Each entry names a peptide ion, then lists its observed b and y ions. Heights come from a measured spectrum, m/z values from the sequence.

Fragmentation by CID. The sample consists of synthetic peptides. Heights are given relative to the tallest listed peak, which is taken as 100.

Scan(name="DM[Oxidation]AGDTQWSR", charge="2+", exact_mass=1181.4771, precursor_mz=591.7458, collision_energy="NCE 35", mz=[175.119, 262.151, 263.070, 334.107, 391.128, 448.230, 460.715, 506.155, 534.232, 576.289, 607.203, 677.337, 735.261, 792.363, 849.385, 920.422, 921.341, 1008.373], intensity=[3, 18, 33, 20, 7, 33, 3, 19, 14, 17, 7, 31, 13, 17, 65, 100, 51, 6], ion=["y1", "y2", "b2", "b3", "b4", "y3", "y8++", "b5", "y9++", "y4", "b6", "y5", "b7", "y6", "y7", "y8", "b8", "b9"])

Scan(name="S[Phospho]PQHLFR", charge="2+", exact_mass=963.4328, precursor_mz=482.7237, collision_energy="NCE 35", mz=[175.119, 265.058, 286.669, 322.187, 350.698, 393.117, 395.668, 399.224, 435.271, 530.176, 572.330, 643.260, 700.389, 790.328], intensity=[22, 3, 10, 13, 18, 3, 1, 85, 19, 4, 100, 5, 3, 4], ion=["y1", "b2", "y4++", "y2", "y5++", "b3", "b6++", "y6++", "y3", "b4", "y4", "b5", "y5", "b6"])

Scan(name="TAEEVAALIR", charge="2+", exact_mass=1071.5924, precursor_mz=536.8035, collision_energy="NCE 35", mz=[173.092, 175.119, 288.203, 302.135, 386.240, 401.287, 431.177, 450.761, 472.324, 486.280, 530.246, 543.361, 601.283, 642.430, 672.320, 771.472, 785.404, 898.488, 900.515], intensity=[19, 18, 53, 13, 1, 57, 25, 34, 73, 3, 32, 100, 33, 48, 26, 43, 41, 29, 71], ion=["b2", "y1", "y2", "b3", "y7++", "y3", "b4", "y8++", "y4", "y9++", "b5", "y5", "b6", "y6", "b7", "y7", "b8", "b9", "y8"])

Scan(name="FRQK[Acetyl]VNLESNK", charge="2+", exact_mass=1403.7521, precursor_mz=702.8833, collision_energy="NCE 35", mz=[261.156, 304.177, 348.188, 408.230, 432.235, 464.772, 477.230, 487.269, 529.293, 572.809, 590.314, 602.341, 629.831, 803.426, 815.452, 928.536, 973.531, 1057.579, 1101.590, 1144.611, 1257.691, 1258.654], intensity=[9, 6, 29, 2, 3, 7, 13, 1, 6, 6, 10, 19, 3, 9, 25, 42, 4, 100, 8, 27, 1, 24], ion=["y2", "b2", "y3", "b6++", "b3", "b7++", "y4", "y8++", "b8++", "b9++", "y5", "b4", "b10++", "y7", "b6", "b7", "y8", "b8", "y9", "b9", "y10", "b10"])

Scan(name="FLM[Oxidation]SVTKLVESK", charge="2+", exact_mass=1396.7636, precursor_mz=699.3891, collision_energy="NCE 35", mz=[234.145, 261.160, 363.187, 408.195, 462.256, 495.227, 569.313, 575.340, 594.296, 625.855, 804.483, 903.551, 936.522, 990.583, 1035.591, 1137.618, 1164.633, 1251.665], intensity=[48, 10, 14, 14, 24, 5, 100, 24, 14, 38, 86, 19, 14, 62, 29, 24, 62, 10], ion=["y2", "b2", "y3", "b3", "y4", "b4", "y10++", "y5", "b5", "y11++", "y7", "y8", "b8", "y9", "b9", "y10", "b10", "b11"])

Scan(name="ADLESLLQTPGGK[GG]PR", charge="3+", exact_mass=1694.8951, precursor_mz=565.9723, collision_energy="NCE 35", mz=[187.071, 272.172, 300.155, 314.680, 363.206, 413.730, 429.198, 477.759, 516.230, 534.301, 590.844, 628.353, 629.314, 634.359, 698.881, 725.405, 742.398, 755.423, 826.453, 870.457, 954.512, 971.504], intensity=[4, 4, 11, 4, 41, 44, 15, 25, 8, 70, 19, 5, 18, 100, 35, 16, 11, 43, 4, 8, 2, 8], ion=["b2", "y2", "b3", "y5++", "y6++", "y7++", "b4", "y8++", "b5", "y9++", "y10++", "y5", "b6", "y11++", "y12++", "y6", "b7", "y13++", "y7", "b8", "y8", "b9"])

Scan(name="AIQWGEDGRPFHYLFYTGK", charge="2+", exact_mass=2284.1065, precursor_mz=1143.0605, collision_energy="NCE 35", mz=[468.245, 499.266, 507.244, 555.770, 556.288, 615.314, 685.330, 697.834, 728.398, 743.385, 779.365, 800.357, 800.899, 835.907, 857.379, 865.420, 891.461, 893.931, 909.442, 986.971, 990.973, 1013.480, 1028.520, 1041.497, 1051.000, 1070.008, 1107.542, 1110.533, 1175.588, 1257.601, 1272.641, 1394.660, 1428.742, 1485.764, 1557.723, 1600.791, 1670.807, 1729.833, 1786.855, 1817.876, 1972.934, 1980.939], intensity=[20, 5, 1, 1, 3, 26, 4, 22, 20, 6, 46, 16, 9, 70, 2, 2, 29, 8, 88, 38, 60, 59, 17, 35, 21, 19, 7, 2, 1, 24, 34, 43, 3, 100, 26, 13, 34, 2, 11, 28, 7, 10], ion=["y4", "b4", "b9++", "b10++", "b5", "y5", "b6", "b12++", "y6", "y12++", "b13++", "b7", "y13++", "b14++", "b8", "y14++", "y7", "y15++", "b15++", "y16++", "b16++", "b9", "y8", "b17++", "y17++", "b18++", "y18++", "b10", "y9", "b11", "y10", "b12", "y11", "y12", "b13", "y13", "b14", "y14", "y15", "b15", "y16", "b16"])

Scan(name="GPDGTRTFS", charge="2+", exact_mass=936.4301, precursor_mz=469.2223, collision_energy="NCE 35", mz=[155.081, 253.118, 270.108, 306.161, 327.130, 354.166, 392.185, 416.701, 428.178, 440.712, 510.267, 584.279, 611.315, 668.336, 685.326, 783.363, 832.395], intensity=[8, 10, 27, 2, 8, 4, 4, 100, 4, 17, 15, 17, 13, 40, 13, 38, 13], ion=["b2", "y2", "b3", "y5++", "b4", "y3", "y7++", "b8++", "b5", "y8++", "y4", "b6", "y5", "y6", "b7", "y7", "b8"])

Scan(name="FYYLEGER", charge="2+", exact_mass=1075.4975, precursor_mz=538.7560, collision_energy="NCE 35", mz=[175.119, 304.162, 311.139, 361.183, 383.690, 465.222, 474.202, 490.226, 587.286, 603.310, 716.329, 766.373, 902.393, 929.436], intensity=[1, 1, 33, 18, 4, 2, 19, 24, 6, 31, 7, 100, 1, 3], ion=["y1", "y2", "b2", "y3", "y6++", "y7++", "b3", "y4", "b4", "y5", "b5", "y6", "b7", "y7"])

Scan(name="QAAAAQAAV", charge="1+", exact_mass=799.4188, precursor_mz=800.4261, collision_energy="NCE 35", mz=[271.140, 342.177, 388.219, 413.214, 459.256, 530.293, 541.273, 601.330, 612.310, 672.367, 683.347], intensity=[8, 12, 6, 32, 6, 7, 29, 18, 74, 3, 100], ion=["b3", "b4", "y4", "b5", "y5", "y6", "b6", "y7", "b7", "y8", "b8"])

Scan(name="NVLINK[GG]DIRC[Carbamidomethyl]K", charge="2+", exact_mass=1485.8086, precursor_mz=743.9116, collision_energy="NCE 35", mz=[214.119, 307.143, 327.203, 398.737, 440.287, 463.245, 467.250, 512.793, 524.272, 554.330, 576.329, 580.814, 590.844, 637.356, 670.859, 686.890, 691.356, 796.468, 911.495, 933.493, 1024.579, 1047.536, 1160.620, 1180.680, 1273.704, 1340.710], intensity=[2, 9, 34, 4, 4, 17, 2, 3, 10, 3, 46, 20, 4, 100, 6, 60, 24, 5, 13, 16, 5, 56, 32, 12, 13, 3], ion=["b2", "y2", "b3", "b6++", "b4", "y3", "y6++", "b8++", "y7++", "b5", "y4", "y8++", "b9++", "y9++", "b10++", "y10++", "y5", "b6", "b7", "y6", "b8", "y7", "y8", "b9", "y9", "b10"])

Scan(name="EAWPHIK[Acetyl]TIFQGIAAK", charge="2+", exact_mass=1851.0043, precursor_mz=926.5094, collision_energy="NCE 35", mz=[289.187, 387.166, 459.293, 484.219, 587.351, 616.374, 621.278, 684.904, 697.367, 725.878, 733.430, 734.362, 782.420, 817.938, 826.470, 847.504, 853.457, 861.988, 904.468, 948.551, 1005.515, 1118.599, 1231.741, 1265.668, 1368.800, 1393.726, 1450.748, 1465.853, 1563.832, 1634.869, 1705.906], intensity=[3, 2, 4, 1, 2, 1, 3, 16, 1, 5, 100, 22, 2, 4, 16, 5, 3, 9, 9, 14, 2, 36, 18, 3, 5, 3, 2, 11, 4, 3, 2], ion=["y3", "b3", "y5", "b4", "y6", "y11++", "b5", "y12++", "b11++", "b12++", "y13++", "b6", "b13++", "b14++", "y14++", "y8", "b15++", "y15++", "b7", "y9", "b8", "b9", "y11", "b10", "y12", "b11", "b12", "y13", "b13", "b14", "b15"])

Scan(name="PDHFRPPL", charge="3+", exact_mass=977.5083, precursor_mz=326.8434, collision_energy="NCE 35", mz=[132.102, 175.577, 213.087, 229.155, 249.111, 315.192, 350.146, 375.688, 383.722, 424.214, 441.235, 482.309, 629.377], intensity=[14, 21, 14, 100, 7, 46, 32, 50, 7, 89, 54, 25, 14], ion=["y1", "b3++", "b2", "y2", "b4++", "y5++", "b3", "b6++", "y6++", "b7++", "y7++", "y4", "y5"])

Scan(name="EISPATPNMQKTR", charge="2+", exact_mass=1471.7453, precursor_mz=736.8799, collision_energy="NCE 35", mz=[276.167, 404.262, 437.732, 488.256, 523.774, 532.320, 572.301, 599.304, 615.817, 663.361, 672.359, 777.404, 874.456, 975.504, 1046.541, 1143.594, 1230.626], intensity=[2, 2, 5, 8, 2, 4, 100, 6, 83, 5, 18, 2, 79, 18, 6, 17, 7], ion=["y2", "y3", "y7++", "y8++", "y9++", "y4", "y10++", "b6", "y11++", "y5", "y12++", "y6", "y7", "y8", "y9", "y10", "y11"])